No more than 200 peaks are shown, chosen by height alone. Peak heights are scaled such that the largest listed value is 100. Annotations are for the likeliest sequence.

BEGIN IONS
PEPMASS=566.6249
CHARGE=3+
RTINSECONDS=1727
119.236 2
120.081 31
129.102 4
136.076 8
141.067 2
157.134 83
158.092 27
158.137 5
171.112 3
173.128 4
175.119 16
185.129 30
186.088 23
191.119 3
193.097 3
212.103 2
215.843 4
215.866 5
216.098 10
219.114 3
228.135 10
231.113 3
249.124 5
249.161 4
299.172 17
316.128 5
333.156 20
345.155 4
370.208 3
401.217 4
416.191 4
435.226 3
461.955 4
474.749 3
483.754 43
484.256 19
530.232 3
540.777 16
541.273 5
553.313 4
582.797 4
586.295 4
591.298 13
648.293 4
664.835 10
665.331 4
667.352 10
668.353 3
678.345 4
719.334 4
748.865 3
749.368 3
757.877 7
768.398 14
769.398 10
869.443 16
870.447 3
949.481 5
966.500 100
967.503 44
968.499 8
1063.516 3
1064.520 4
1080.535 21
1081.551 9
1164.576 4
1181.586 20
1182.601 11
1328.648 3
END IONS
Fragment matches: 175.119 (y_1), 553.313 (y_4), 667.352 (y_5), 768.398 (y_6), 869.443 (y_7), 435.226 (y_7^2), 966.500 (y_8), 483.754 (y_8^2), 1080.535 (y_9), 540.777 (y_9^2), 1181.586 (y_10), 591.298 (y_10^2), 1328.648 (y_11), 664.835 (y_11^2), 185.129 (b_2), 299.172 (b_3), 370.208 (b_4), 158.092 (y_1-17), 949.481 (y_8-17), 474.749 (y_8-18^2), 1063.516 (y_9-17), 1164.576 (y_10-17), 748.865 (y_13-17^2), 157.134 (a_2), 186.088 (int. NA), 191.119 (int. AF-28), 212.103 (int. NP), 216.098 (int. TN), 219.114 (int. AF), 228.135 (int. LN), 231.113 (int. FT-18), 249.124 (int. FT), 333.156 (int. NAF), 120.081 (imm F), 136.076 (imm Y), 158.137 (a_2 M+1), 484.256 (y_8^2 M+1), 665.331 (y_11^2 M+1), 668.353 (y_5 M+1), 749.368 (y_13-17^2 M+1), 769.398 (y_6 M+1), 870.447 (y_7 M+1), 967.503 (y_8 M+1), 968.499 (y_8 M+2)
Matches:
  ALNAFTNPTTNSYKR (prob. 0.99)
Chemical formula: C74H116N22O24
Calculated mass: 1696.8533 Da
Error: -0.2 ppm
Share of listed intensity explained: 86%
Bonds covered: 11 of 14

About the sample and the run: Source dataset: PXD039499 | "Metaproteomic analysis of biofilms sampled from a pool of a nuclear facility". The sample: organism: biofilm bacterial community (Sphingomonas, Caulobacter, Acidovorax); material: biofilm scraped from pool wall; setting: storage pool for radioactive materials in a nuclear facility. Peptides were produced with trypsin as the protease. Measured on Q Exactive HF.